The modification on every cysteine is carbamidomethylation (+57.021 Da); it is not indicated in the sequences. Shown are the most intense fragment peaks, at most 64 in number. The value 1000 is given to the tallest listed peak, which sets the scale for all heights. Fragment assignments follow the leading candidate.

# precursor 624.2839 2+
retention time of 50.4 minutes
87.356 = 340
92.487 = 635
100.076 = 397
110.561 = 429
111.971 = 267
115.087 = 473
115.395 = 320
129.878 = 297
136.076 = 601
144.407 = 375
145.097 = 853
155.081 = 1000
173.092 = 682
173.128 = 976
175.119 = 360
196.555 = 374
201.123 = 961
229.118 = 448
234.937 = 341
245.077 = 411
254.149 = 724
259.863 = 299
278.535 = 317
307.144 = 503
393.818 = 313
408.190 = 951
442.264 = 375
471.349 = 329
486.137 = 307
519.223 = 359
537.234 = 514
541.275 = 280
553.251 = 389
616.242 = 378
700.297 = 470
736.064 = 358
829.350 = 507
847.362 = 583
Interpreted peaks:
307.144	y2 +CK
408.190	y3 +T
537.234	y4 +E
700.297	y5 +Y
847.362	y6 +F
173.092	b2 +AT
519.223	y4-H2O
829.350	y6-H2O
155.081	b2-H2O
254.149	b3-H2O
145.097	a2
173.128	TV-CO internal
201.123	TV internal
229.118	VE internal
136.076	immonium Y
Sequence: ATVEFYETCK [high]
Mods: only the fixed ones
Formula: C55H82N12O19S
Theoretical neutral mass: 1246.5540 Da
Cleavages seen: 6 of 9
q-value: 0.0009
Neutral mass: 1246.553 Da
Residues whose order the peaks leave open: A1-T2, V3-E4, C9-K10

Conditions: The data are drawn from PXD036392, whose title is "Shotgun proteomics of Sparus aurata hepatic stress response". organism=Sparus aurata. Liver proteins extracted in urea/thiourea/CHAPS, cleaned up, SP3 digestion with Trypsin/LysC; 500 ng peptides on nanoLC (50 cm C18 EASY-Spray) coupled to Q Exactive, positive-mode DDA top-10 HCD, label-free. Sample conditions: material: liver; trial: net handling; time: 45 days. Digestion was done with trypsin. MS/MS acquired on Q Exactive.